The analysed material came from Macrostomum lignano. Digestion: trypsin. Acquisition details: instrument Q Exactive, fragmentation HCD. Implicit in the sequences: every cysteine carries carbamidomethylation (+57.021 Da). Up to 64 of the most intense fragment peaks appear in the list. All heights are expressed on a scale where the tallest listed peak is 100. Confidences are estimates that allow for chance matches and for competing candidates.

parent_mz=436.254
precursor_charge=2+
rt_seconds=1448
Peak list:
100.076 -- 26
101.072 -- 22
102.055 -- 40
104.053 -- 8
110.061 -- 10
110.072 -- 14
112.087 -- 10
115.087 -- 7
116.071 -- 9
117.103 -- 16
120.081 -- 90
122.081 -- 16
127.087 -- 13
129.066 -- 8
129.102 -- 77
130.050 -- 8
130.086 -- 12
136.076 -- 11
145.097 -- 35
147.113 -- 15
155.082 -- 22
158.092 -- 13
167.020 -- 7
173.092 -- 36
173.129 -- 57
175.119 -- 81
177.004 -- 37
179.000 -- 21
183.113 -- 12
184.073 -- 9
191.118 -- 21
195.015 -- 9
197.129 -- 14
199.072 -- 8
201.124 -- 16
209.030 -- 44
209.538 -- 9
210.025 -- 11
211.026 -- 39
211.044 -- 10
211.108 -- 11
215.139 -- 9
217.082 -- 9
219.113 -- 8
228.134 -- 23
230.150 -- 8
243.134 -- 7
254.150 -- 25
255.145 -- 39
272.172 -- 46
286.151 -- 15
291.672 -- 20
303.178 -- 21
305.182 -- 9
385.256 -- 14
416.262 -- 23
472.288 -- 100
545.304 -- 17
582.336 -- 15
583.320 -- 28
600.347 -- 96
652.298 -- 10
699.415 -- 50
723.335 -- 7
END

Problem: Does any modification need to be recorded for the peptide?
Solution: The answer is no.

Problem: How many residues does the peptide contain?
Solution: Its length is 8 residues.

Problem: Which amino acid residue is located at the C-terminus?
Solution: Arginine (R).

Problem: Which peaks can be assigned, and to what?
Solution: 175.12 y1 | 272.17 y2 | 385.26 y3 | 472.29 y4 | 699.42 y6 | 173.09 b2 | 158.09 y1-NH3 | 255.15 y2-NH3 | 228.13 y4-NH3++ | 582.34 y5-H2O | 291.67 y5-H2O++ | 155.08 b2-H2O | 254.15 b3-H2O | 145.10 a2 | 173.13 int(TV-CO) | 183.11 int(TV-H2O) | 201.12 int(TV) | 101.07 Imm-Q | 112.09 Imm-R-NH3

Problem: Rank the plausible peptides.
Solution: ATVQSLPR [0.99]